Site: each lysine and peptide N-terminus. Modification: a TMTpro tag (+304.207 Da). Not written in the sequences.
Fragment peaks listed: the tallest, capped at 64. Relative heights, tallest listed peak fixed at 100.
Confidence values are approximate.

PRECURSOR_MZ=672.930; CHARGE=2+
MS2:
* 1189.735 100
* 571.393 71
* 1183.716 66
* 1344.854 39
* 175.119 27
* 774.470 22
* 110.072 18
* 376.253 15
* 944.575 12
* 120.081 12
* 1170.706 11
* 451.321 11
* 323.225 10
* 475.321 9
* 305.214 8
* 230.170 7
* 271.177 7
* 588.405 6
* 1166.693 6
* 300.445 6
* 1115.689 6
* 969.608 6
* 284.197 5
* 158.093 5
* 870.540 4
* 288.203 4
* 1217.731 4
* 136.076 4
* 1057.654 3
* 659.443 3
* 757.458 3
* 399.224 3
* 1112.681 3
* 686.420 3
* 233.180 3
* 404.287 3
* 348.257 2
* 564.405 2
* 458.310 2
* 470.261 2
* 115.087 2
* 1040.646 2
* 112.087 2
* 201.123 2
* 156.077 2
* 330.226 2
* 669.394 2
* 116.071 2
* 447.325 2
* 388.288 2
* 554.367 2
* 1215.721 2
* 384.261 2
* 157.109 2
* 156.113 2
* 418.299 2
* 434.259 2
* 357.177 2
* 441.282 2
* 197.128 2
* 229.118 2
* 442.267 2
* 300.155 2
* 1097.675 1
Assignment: AVIADLGLIR [99%]
Mods: only the fixed ones; Theoretical neutral mass: 1343.8461 Da; Share of listed intensity explained: 48%; Cleavages seen: 9 of 9; Protein: Intermembrane lipid transfer protein VPS13C (VPS13C, Q709C8); Location: 1776-1785; Neutral mass: 1343.845 Da; Order not fixed by the main ion series: none
Assigned peaks: 571.393 y5; 1344.854 parent; 175.119 y1; 774.470 b5; 376.253 b1; 944.575 b7; 475.321 b2; 305.214 whole tag; 271.177 y2-NH3; 588.405 b3; 969.608 y9; 284.197 VIA internal; 158.093 y1-NH3; 870.540 y8; 288.203 y2; 1057.654 b8; 659.443 b4; 757.458 y7; 399.224 VIAD internal; 686.420 y6; 348.257 a1; 458.310 y4; 112.087 R-NH3 immonium; 669.394 y6-NH3; 447.325 a2; 554.367 y5-NH3; 384.261 y3-NH3; 157.109 y1-H2O; 357.177 ADLG internal; 441.282 y4-NH3; 300.155 IAD internal

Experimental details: The sample comes from Homo sapiens. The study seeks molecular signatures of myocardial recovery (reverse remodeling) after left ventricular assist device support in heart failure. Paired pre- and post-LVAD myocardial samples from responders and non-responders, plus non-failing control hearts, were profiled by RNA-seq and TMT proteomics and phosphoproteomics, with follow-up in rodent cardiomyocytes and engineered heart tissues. Peptides were produced with trypsin as the protease. For these measurements the instrument was Q Exactive HF-X. The software merged each recognised isotope cluster into one peak at charge 1.